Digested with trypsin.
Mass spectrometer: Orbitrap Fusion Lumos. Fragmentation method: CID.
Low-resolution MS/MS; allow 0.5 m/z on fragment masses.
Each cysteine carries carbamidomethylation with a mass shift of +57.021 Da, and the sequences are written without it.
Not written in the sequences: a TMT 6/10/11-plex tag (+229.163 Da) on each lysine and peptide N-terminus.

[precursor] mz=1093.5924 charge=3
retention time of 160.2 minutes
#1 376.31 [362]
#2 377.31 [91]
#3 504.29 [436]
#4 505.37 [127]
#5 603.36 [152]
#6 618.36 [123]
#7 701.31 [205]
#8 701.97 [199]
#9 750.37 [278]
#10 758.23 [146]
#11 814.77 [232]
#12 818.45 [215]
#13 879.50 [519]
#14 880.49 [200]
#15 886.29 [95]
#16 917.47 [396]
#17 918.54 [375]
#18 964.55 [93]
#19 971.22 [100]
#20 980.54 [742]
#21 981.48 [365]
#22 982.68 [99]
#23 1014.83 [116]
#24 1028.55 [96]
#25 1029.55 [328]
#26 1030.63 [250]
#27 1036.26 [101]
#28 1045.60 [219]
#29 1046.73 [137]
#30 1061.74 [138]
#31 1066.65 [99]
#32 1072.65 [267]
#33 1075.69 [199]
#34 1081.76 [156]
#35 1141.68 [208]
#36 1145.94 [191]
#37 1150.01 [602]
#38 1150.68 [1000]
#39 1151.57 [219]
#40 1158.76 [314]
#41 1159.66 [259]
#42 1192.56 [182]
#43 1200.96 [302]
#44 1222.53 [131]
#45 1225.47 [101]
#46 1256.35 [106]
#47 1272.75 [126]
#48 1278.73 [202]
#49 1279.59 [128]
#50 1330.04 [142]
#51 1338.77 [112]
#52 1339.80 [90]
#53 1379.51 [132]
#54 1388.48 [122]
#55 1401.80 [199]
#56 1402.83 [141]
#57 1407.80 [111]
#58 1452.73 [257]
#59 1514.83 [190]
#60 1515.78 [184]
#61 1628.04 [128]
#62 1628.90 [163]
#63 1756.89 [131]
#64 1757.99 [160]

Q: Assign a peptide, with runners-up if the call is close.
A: FAGLSLVQLNELLEDEGQLTEM(ox)VQK
Conf.: very strong

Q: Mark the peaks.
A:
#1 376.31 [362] y1
#2 377.31 [91] ?
#3 504.29 [436] y2
#4 505.37 [127] ?
#5 603.36 [152] y3
#6 618.36 [123] b4
#7 701.31 [205] ?
#8 701.97 [199] ?
#9 750.37 [278] y4
#10 758.23 [146] b12++
#11 814.77 [232] b13++
#12 818.45 [215] b6
#13 879.50 [519] y5
#14 880.49 [200] y5 iso1
#15 886.29 [95] ?
#16 917.47 [396] b7
#17 918.54 [375] ?
#18 964.55 [93] ?
#19 971.22 [100] ?
#20 980.54 [742] y6
#21 981.48 [365] y6 iso1
#22 982.68 [99] ?
#23 1014.83 [116] ?
#24 1028.55 [96] b8-NH3
#25 1029.55 [328] b17++
#26 1030.63 [250] ?
#27 1036.26 [101] ?
#28 1045.60 [219] b8
#29 1046.73 [137] b8 iso1
#30 1061.74 [138] ?
#31 1066.65 [99] ?
#32 1072.65 [267] ?
#33 1075.69 [199] y7-H2O
#34 1081.76 [156] ?
#35 1141.68 [208] b9-NH3
#36 1145.94 [191] ?
#37 1150.01 [602] b19++
#38 1150.68 [1000] ?
#39 1151.57 [219] ?
#40 1158.76 [314] b9
#41 1159.66 [259] b9 iso1
#42 1192.56 [182] ?
#43 1200.96 [302] b20++
#44 1222.53 [131] ?
#45 1225.47 [101] ?
#46 1256.35 [106] b21-H2O++
#47 1272.75 [126] b10
#48 1278.73 [202] y9
#49 1279.59 [128] y9 iso1
#50 1330.04 [142] ?
#51 1338.77 [112] b22++
#52 1339.80 [90] ?
#53 1379.51 [132] ?
#54 1388.48 [122] b23++
#55 1401.80 [199] b11
#56 1402.83 [141] b11 iso1
#57 1407.80 [111] y10
#58 1452.73 [257] b24++
#59 1514.83 [190] b12
#60 1515.78 [184] b12 iso1
#61 1628.04 [128] b13
#62 1628.90 [163] ?
#63 1756.89 [131] b14
#64 1757.99 [160] b14 iso1

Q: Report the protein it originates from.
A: Vacuolar protein sorting-associated protein 37B (VPS37B, Q9H9H4), residues 10 to 34.